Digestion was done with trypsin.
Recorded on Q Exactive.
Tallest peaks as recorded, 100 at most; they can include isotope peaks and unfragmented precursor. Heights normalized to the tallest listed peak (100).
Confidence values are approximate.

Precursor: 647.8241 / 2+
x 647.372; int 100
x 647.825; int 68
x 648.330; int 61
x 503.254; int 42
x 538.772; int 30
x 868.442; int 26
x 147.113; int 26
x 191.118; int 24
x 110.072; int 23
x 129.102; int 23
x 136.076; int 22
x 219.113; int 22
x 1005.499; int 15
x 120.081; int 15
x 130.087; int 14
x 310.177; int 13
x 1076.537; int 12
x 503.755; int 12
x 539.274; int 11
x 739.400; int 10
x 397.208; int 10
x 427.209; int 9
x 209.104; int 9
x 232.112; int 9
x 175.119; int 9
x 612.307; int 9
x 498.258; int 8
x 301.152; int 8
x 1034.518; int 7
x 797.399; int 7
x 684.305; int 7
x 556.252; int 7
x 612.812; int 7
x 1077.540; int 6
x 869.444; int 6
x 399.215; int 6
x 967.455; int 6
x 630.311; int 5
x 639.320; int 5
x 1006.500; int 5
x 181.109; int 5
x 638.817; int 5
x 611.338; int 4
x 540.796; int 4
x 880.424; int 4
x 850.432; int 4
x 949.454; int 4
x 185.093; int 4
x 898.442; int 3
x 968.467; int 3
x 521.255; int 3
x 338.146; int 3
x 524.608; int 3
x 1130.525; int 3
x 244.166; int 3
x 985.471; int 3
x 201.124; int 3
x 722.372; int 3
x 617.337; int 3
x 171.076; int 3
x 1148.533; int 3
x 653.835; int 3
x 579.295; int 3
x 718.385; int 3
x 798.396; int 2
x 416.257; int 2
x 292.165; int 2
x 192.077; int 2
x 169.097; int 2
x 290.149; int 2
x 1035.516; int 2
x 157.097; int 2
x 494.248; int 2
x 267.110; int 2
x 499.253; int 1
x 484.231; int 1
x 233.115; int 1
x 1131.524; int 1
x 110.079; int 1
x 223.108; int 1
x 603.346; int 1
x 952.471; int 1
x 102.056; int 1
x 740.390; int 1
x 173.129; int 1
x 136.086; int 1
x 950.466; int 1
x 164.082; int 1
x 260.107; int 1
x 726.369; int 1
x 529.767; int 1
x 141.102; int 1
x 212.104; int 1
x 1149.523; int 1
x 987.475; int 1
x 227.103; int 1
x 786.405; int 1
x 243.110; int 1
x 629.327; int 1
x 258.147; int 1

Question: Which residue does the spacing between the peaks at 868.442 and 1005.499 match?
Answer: Between the peaks lies a gap of 137.057, matching histidine (H), for which the residue mass is 137.059.

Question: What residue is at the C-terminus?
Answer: The residue is lysine (K).

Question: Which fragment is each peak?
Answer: 147.11 is y1, 310.18 is y2, 397.21 is y3, 498.26 is y4, 611.34 is y5, 739.40 is y6, 868.44 is y7, 1005.50 is y8, 503.25 is y8(2+), 1076.54 is y9, 538.77 is y9(2+), 612.31 is y10(2+), 219.11 is b2, 290.15 is b3, 427.21 is b4, 556.25 is b5, 684.31 is b6, 797.40 is b7, 898.44 is b8, 985.47 is b9, 1148.53 is b10, 129.10 is y1-H2O, 130.09 is y1-NH3, 292.17 is y2-H2O, 722.37 is y6-NH3, 850.43 is y7-H2O, 494.25 is y8-H2O(2+), 529.77 is y9-H2O(2+), 880.42 is b8-H2O, 967.46 is b9-H2O, 484.23 is b9-H2O(2+), 1130.53 is b10-H2O, 191.12 is a2, 399.22 is a4, 638.82 is precursor-H2O(2+), 647.83 is precursor(2+), 181.11 is internal AH-CO, 209.10 is internal AH, 267.11 is internal HE, 338.15 is internal AHE, 102.06 is immonium E, 110.07 is immonium H, 120.08 is immonium F, 136.08 is immonium Y, 503.76 is y8(2+) iso1, 539.27 is y9(2+) iso1, 612.81 is y10(2+) iso1, 639.32 is precursor-H2O(2+) iso1, 648.33 is precursor(2+) iso1, 798.40 is b7 iso1, 869.44 is y7 iso1, 1006.50 is y8 iso1, 1077.54 is y9 iso1, 1131.52 is b10-H2O iso1

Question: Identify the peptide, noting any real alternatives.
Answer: AFAHEQLTSYK (confidence 99%)

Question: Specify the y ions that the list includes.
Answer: y1, y2, y3, y4, y5, y6, y7, y8, y9 and y10.

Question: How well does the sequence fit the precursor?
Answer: The calculated m/z comes out at 647.8250, for an error of -1.3 ppm.

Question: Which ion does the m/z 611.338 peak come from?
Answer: The peak at m/z 611.338 belongs to y5, i.e. the last 5 residues (LTSYK), charge 1+.